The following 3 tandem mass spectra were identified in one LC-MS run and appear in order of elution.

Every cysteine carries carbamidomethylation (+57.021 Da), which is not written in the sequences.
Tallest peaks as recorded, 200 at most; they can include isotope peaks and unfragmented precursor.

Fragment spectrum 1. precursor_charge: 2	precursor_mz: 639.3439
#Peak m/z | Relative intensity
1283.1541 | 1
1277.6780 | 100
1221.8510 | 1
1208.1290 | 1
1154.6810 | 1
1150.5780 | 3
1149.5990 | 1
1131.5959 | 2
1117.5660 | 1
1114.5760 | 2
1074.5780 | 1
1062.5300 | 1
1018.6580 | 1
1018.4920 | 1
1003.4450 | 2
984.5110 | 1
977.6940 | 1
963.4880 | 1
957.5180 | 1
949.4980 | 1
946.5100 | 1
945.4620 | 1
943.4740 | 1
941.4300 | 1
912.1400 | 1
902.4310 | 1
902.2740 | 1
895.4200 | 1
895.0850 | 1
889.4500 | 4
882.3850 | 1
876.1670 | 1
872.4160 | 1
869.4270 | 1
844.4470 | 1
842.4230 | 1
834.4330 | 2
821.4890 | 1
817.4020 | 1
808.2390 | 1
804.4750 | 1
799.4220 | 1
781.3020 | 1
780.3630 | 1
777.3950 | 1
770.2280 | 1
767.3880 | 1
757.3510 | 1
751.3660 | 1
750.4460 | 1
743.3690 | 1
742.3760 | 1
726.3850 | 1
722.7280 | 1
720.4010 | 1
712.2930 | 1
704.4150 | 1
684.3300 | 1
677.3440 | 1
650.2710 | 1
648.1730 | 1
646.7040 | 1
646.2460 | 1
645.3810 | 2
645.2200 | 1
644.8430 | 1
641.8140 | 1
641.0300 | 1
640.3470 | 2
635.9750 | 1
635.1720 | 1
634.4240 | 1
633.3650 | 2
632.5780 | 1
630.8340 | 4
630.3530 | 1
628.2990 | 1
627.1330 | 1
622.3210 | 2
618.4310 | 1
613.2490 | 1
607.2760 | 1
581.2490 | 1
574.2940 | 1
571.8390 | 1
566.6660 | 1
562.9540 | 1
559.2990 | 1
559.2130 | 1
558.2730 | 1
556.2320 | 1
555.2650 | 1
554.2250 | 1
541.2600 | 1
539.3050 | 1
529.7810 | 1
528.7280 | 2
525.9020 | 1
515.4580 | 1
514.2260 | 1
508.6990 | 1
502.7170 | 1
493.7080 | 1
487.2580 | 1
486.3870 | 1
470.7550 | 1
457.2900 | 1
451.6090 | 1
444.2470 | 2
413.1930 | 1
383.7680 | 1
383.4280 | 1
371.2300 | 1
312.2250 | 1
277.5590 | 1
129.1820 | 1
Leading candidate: KSVENSPFIEK
Match confidence: fairly high, 90%
Assigned peaks: 371.2300 = y3-H2O+, 444.2470 = b4+, 541.2600 = b5-NH3+, 628.2990 = b6-NH3+, 630.8340 = precursor-NH3++, 633.3650 = y5+, 720.4010 = y6+, 742.3760 = b7+, 817.4020 = y7-NH3+, 834.4330 = y7+, 872.4160 = b8-NH3+, 889.4500 = b8+, 945.4620 = y8-H2O+, 963.4880 = y8+, 984.5110 = b9-H2O+, 1062.5300 = y9+, 1131.5959 = b10+, 1149.5990 = y10+, 1277.6780 = precursor+

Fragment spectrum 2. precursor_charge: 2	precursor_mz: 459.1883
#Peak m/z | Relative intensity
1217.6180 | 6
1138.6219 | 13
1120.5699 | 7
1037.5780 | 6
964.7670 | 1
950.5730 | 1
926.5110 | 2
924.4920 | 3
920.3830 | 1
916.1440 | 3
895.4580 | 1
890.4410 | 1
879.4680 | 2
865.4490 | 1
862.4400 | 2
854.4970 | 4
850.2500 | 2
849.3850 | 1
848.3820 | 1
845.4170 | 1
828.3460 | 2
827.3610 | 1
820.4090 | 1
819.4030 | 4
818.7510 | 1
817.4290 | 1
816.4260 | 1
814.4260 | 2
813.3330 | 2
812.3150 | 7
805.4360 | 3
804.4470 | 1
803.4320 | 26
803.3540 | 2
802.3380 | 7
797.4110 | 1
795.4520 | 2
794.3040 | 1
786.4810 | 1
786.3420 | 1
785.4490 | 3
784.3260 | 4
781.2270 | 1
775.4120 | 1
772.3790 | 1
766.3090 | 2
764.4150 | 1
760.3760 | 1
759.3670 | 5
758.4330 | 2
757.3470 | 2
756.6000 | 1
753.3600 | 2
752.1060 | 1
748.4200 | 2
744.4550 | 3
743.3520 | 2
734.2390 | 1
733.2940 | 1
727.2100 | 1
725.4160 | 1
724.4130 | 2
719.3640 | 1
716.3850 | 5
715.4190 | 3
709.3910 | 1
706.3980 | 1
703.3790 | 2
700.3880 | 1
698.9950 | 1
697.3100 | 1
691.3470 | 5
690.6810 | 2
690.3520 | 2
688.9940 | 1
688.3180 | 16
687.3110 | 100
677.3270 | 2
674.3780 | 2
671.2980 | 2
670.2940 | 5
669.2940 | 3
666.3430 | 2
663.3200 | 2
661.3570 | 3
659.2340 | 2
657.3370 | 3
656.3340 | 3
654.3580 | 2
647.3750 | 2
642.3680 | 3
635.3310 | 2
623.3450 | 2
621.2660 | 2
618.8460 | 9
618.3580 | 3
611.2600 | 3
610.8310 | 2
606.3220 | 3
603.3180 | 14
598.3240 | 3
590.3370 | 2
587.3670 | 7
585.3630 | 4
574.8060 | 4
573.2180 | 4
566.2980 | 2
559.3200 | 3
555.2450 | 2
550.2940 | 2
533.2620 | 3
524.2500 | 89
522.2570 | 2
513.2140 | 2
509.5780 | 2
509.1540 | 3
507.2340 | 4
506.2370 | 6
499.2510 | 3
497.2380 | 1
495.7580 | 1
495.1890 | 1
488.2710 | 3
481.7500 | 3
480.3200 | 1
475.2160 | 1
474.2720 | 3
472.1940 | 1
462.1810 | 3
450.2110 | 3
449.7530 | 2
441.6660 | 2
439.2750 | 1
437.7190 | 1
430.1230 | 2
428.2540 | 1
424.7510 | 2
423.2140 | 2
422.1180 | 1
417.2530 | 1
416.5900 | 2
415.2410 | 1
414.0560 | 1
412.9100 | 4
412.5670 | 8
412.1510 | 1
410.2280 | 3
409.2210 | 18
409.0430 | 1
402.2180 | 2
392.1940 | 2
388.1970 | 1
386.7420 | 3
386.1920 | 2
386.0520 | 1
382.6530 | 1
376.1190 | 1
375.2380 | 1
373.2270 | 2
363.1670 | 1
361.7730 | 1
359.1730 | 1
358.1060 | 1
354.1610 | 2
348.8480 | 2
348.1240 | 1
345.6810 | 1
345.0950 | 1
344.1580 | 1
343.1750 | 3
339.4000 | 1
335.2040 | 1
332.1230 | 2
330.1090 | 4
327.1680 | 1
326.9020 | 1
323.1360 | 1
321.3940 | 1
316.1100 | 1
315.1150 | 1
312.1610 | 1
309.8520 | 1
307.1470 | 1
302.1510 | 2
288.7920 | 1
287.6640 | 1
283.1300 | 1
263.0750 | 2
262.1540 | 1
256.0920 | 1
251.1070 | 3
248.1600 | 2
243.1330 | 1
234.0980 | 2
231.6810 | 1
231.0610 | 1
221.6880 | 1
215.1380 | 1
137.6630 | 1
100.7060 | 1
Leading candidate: DDYDFSR
Match confidence: high, 99%
Assigned peaks: 231.0610 = b2+, 262.1540 = y2+, 344.1580 = y5++, 376.1190 = b3-H2O+, 392.1940 = y3-NH3+, 409.2210 = y3+, 410.2280 = y3+ 13C, 506.2370 = y4-H2O+, 509.1540 = b4+, 524.2500 = y4+, 669.2940 = y5-H2O+, 670.2940 = y5-NH3+, 671.2980 = y5-NH3+ 13C, 687.3110 = y5+, 688.3180 = y5+ 13C, 784.3260 = y6-H2O+, 802.3380 = y6+

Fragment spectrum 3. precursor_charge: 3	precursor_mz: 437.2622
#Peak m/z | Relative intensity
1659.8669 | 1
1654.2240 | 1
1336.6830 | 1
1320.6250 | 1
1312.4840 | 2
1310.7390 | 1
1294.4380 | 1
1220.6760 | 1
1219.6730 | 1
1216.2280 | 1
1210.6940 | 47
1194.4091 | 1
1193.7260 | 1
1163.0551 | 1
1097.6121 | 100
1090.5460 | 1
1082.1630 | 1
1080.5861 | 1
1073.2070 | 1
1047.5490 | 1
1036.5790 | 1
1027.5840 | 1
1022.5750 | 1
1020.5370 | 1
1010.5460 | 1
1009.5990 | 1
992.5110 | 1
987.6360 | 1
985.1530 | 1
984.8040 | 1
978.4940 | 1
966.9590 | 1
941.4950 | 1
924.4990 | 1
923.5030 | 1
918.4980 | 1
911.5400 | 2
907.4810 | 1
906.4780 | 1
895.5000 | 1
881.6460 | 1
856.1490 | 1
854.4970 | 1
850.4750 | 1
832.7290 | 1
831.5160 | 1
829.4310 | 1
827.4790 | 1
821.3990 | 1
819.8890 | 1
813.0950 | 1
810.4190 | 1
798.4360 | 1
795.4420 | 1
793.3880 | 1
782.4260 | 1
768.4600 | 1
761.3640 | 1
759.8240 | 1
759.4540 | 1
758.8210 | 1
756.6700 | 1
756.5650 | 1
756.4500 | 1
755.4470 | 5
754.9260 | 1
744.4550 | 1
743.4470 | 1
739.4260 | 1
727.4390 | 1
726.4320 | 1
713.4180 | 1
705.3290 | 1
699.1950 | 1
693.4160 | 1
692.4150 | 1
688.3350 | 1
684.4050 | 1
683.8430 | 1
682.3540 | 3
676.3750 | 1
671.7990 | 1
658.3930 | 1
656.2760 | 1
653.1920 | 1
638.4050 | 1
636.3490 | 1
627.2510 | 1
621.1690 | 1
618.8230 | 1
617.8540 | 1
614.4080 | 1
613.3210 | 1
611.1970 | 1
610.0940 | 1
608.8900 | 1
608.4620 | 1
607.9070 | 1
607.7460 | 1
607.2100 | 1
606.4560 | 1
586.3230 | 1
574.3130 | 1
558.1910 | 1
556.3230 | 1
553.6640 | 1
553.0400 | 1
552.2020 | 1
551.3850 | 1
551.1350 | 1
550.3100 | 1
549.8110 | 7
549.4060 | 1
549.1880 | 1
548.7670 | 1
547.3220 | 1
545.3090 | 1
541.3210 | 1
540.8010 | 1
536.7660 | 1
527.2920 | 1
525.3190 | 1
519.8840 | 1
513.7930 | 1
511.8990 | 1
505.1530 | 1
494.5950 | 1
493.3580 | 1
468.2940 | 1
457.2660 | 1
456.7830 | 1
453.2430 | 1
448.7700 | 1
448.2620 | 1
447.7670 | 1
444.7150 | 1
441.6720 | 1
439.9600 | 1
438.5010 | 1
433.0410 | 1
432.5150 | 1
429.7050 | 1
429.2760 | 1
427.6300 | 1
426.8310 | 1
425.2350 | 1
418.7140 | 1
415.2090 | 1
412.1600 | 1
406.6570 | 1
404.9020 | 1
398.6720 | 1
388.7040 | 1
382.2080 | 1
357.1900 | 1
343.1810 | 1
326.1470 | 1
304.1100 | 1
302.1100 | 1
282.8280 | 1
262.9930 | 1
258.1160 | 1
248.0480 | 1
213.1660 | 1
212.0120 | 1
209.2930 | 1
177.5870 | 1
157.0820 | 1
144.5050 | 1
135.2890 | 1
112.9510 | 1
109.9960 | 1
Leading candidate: VIADRPLEQLR
Match confidence: fairly high, 90%
Assigned peaks: 447.7670 = y7-NH3++, 513.7930 = y8++, 527.2920 = y4-H2O+, 540.8010 = y9-NH3++, 545.3090 = y4+, 658.3930 = y5+, 755.4470 = y6+, 756.4500 = y6+ 13C, 911.5400 = y7+, 1022.5750 = b9+, 1080.5861 = y9-NH3+, 1097.6121 = y9+, 1210.6940 = y10+

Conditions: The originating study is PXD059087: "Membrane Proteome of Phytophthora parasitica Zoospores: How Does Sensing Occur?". Sample from Phytophthora nicotianae. Experimental condition: material: zoospore flagella membrane fraction; time: zoospore stage; medium: V8 liquid medium, then 2% water agar for 7 days, zoospores released in water; extract: membrane-enriched (Mem-PER), SDS-PAGE gel band in-gel tryptic digest. Proteins were digested with trypsin. Mass spectrometer used: timsTOF Pro.